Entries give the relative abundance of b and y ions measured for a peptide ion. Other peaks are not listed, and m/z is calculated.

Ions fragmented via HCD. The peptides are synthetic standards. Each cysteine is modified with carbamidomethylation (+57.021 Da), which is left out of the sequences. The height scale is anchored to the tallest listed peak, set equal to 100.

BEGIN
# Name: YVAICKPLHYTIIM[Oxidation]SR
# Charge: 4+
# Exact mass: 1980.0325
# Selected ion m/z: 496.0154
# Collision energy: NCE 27
mz  rel. int.  Annotation
261.639  3  y4^2
262.151  3  y2
263.139  22  b2
334.176  6  b3
409.186  14  y3
416.225  2  y10^3
447.260  2  b4
449.569  2  b11^3
450.236  3  y7^2
512.267  9  y12^3
518.766  5  y8^2
522.270  19  y4
541.794  5  b9^2
549.962  10  y13^3
573.641  100  y14^3
573.970  93  b14^3
606.664  32  y15^3
623.326  2  b10^2
623.834  19  y10^2
635.354  13  y5
673.850  6  b11^2
687.882  8  y11^2
730.392  4  b12^2
736.402  18  y6
767.897  25  y12^2
824.439  6  y13^2
859.958  2  y14^2
860.452  2  b14^2
899.466  7  y7
END

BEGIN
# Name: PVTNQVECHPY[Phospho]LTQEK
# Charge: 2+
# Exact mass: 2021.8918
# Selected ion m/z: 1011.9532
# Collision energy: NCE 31
mz  rel. int.  Annotation
147.113  3  y1
197.128  24  b2
276.155  8  y2
298.176  18  b3
404.214  14  y3
412.219  6  b4
505.262  25  y4
540.278  29  b5
618.346  15  y5
639.346  17  b6
768.389  12  b7
810.350  6  b13^2
861.375  5  y6
863.369  23  y13^2
913.893  55  y14^2
928.419  20  b8
938.900  12  b15^2
958.428  100  y7
963.427  26  y15^2
1065.478  50  b9
1095.487  23  y8
1255.518  16  y9
1384.560  22  y10
1405.561  7  b11
1483.629  17  y11
END

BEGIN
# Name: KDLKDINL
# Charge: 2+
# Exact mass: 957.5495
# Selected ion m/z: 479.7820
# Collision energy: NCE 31
mz  rel. int.  Annotation
132.102  70  y1
244.129  34  b2
246.145  91  y2
357.213  100  b3
414.235  30  b7^2
485.308  43  b4
600.335  60  b5
602.351  36  y5
713.419  89  b6
715.435  49  y6
827.462  53  b7
830.462  85  y7
END

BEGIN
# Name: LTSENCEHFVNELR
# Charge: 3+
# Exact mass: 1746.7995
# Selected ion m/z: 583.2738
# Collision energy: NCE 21
mz  rel. int.  Annotation
215.139  26  b2
288.203  3  y2
531.289  1  y4
602.282  2  y9^2
659.304  8  y10^2
723.825  6  y11^2
767.341  100  y12^2
777.425  1  y6
817.865  29  y13^2
END

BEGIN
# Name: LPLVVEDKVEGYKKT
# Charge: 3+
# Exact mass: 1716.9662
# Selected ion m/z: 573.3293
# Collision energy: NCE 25
mz  rel. int.  Annotation
120.066  11  y1
211.144  54  b2
248.160  14  y2
324.228  18  b3
412.729  11  y7^2
423.297  18  b4
476.777  7  y8^2
497.303  4  b9^2
522.365  4  b5
534.290  18  y9^2
561.824  4  b10^2
596.340  11  y5
598.812  18  y10^2
648.346  75  y11^2
697.880  75  y12^2
725.383  14  y6
735.914  4  b13^2
754.422  100  y13^2
766.435  4  b7
802.948  64  y14^2
824.451  4  y7
894.529  4  b8
END

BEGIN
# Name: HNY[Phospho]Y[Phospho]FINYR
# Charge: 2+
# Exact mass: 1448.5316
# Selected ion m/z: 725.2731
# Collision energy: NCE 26
mz  rel. int.  Annotation
175.119  40  y1
252.109  85  b2
338.182  46  y2
452.225  63  y3
495.139  18  b3
565.309  23  y4
656.744  63  y8^2
712.378  20  y5
738.168  18  b4
885.237  23  b5
955.407  40  y6
998.321  47  b6
1112.364  29  b7
1198.437  96  y7
1275.427  14  b8
1312.480  100  y8
END

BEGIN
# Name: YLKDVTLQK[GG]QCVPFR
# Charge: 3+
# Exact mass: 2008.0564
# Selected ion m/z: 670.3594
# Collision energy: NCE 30
mz  rel. int.  Annotation
175.119  26  y1
210.124  1  y3^2
277.155  10  b2
322.187  5  y2
405.250  2  b3
417.242  13  b7^2
419.240  100  y3
518.309  23  y4
520.277  11  b4
524.771  17  y7^2
588.801  8  y8^2
602.340  6  b9^2
619.345  13  b5
645.343  6  y9^2
666.370  4  b10^2
678.339  67  y5
695.867  6  y10^2
720.393  14  b6
745.401  4  y11^2
746.385  6  b11^2
795.919  3  b12^2
802.914  5  y12^2
806.398  54  y6
833.477  13  b7
866.962  37  y13^2
923.504  4  y14^2
961.535  9  b8
1048.536  23  y7
1176.594  8  y8
1203.673  2  b9
1289.678  2  y9
1390.726  1  y10
END

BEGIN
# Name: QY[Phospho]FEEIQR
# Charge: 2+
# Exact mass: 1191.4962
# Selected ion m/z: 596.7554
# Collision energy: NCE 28
mz  rel. int.  Annotation
175.119  38  y1
303.178  69  y2
372.096  16  b2
411.211  2  y6^2
416.262  69  y3
519.164  4  b3
545.304  83  y4
648.207  2  b4
674.347  65  y5
777.249  2  b5
821.415  100  y6
890.333  1  b6
1064.445  24  y7
END

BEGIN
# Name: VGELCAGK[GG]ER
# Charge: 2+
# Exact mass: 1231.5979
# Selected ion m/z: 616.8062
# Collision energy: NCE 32
mz  rel. int.  Annotation
157.097  16  b2
175.119  6  y1
286.140  40  b3
304.162  5  y2
399.224  8  b4
417.698  10  y6^2
474.240  9  y7^2
529.750  4  b9^2
538.761  2  y8^2
546.299  6  y3
559.254  1  b5
567.272  7  y9^2
603.321  47  y4
630.292  1  b6
674.358  68  y5
834.389  100  y6
929.451  1  b8
947.473  32  y7
1058.494  2  b9
1076.515  6  y8
1133.537  15  y9
END

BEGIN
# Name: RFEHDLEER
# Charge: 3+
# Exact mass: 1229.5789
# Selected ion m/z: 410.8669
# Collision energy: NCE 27
mz  rel. int.  Annotation
175.119  14  y1
273.648  1  y4^2
285.643  51  b4^2
304.162  31  y2
343.156  100  b5^2
399.698  21  b6^2
433.219  94  b3
464.220  9  b7^2
528.741  3  b8^2
537.746  3  y8^2
546.288  56  y4
570.278  12  b4
661.315  60  y5
685.305  15  b5
798.374  3  y6
927.417  1  y7
END

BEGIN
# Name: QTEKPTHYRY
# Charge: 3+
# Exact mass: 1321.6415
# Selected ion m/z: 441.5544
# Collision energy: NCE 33
mz  rel. int.  Annotation
182.081  3  y1
230.114  2  b2
319.656  43  y4^2
338.182  33  y2
370.180  12  y5^2
418.706  49  y6^2
482.754  30  y7^2
501.246  100  y3
547.275  6  y8^2
571.291  4  b9^2
597.799  6  y9^2
638.305  65  y4
739.352  38  y5
836.405  74  y6
964.500  3  y7
END

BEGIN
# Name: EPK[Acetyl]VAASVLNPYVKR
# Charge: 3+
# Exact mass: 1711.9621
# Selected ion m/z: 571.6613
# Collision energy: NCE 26
mz  rel. int.  Annotation
175.119  2  y1
303.214  2  y2
331.703  12  y5^2
388.724  8  y6^2
402.282  1  y3
445.266  6  y7^2
494.801  3  y8^2
538.317  14  y9^2
565.346  2  y4
573.835  28  y10^2
609.354  100  y11^2
658.888  47  y12^2
662.398  32  y5
725.383  1  b7
743.941  13  y13^2
776.441  20  y6
824.451  2  b8
889.525  9  y7
988.594  2  y8
1075.626  1  y9
END